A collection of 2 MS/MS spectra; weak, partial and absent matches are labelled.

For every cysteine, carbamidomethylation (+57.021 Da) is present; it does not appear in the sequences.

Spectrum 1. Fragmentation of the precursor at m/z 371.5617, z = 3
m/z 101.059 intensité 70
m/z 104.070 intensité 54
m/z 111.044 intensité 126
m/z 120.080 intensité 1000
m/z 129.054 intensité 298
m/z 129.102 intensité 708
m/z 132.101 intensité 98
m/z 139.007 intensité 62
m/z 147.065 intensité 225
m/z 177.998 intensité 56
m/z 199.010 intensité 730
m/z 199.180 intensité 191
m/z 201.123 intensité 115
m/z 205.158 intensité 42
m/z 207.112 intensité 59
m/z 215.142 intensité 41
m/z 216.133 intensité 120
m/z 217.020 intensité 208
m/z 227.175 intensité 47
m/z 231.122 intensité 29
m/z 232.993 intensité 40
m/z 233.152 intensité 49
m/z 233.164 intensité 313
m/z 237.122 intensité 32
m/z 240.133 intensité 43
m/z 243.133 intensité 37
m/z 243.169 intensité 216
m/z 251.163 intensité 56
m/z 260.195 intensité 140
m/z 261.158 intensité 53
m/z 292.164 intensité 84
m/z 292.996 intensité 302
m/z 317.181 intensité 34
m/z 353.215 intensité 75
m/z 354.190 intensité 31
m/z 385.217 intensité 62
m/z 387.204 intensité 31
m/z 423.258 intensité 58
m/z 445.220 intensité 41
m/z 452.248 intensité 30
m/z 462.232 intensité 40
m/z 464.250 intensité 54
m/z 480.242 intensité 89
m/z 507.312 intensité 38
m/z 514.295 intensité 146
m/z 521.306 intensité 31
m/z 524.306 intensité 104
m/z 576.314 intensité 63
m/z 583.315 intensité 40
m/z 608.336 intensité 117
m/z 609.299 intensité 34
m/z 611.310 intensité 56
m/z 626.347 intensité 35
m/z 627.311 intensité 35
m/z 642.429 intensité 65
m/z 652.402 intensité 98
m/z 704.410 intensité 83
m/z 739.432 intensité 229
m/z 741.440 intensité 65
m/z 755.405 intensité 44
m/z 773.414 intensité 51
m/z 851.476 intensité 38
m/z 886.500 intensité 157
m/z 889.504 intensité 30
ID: unassigned

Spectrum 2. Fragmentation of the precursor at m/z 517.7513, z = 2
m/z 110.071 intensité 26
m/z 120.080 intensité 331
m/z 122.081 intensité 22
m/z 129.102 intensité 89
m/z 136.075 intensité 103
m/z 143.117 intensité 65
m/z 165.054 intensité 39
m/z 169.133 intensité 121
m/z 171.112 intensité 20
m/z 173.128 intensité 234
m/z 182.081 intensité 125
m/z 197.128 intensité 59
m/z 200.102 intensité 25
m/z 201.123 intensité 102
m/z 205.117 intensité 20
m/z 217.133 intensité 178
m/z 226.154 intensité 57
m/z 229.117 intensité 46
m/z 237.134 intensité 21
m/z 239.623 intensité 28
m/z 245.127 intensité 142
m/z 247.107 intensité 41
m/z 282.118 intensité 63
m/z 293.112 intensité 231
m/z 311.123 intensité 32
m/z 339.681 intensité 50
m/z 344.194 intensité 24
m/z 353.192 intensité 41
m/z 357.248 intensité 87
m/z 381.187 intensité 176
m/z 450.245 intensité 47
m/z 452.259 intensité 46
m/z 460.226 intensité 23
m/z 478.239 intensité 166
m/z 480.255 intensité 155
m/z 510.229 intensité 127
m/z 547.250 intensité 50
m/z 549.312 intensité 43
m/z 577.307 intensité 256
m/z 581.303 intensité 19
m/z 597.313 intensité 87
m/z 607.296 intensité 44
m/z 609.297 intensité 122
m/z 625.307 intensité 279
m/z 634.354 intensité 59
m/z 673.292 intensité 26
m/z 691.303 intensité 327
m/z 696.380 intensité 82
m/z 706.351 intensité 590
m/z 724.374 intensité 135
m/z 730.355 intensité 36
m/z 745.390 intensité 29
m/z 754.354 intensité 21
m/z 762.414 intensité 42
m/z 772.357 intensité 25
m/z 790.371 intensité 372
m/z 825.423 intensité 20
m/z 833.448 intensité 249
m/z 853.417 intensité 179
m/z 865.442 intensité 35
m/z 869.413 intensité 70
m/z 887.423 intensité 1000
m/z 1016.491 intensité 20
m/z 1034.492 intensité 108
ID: FGVPSHVEY (prob. 95%)
Calculated mass: 1033.4869 Da | Backbone bonds with an ion: 5 of 8
Labelled peaks: y1 (182.081), y2 (311.123), y4 (547.250), y8 (887.423), b6 (625.307), b7 (724.374), b8 (853.417), y2-H2O (293.112), y8-H2O (869.413), b6-H2O (607.296), a6 (597.313), a7 (696.380), a8 (825.423), precursor (1034.492), imm. H (110.071), imm. F (120.080), imm. Y (136.075)

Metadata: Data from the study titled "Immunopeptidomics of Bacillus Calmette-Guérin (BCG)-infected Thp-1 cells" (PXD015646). The workflow contained no protease digestion step. Instrument | Orbitrap Fusion Lumos.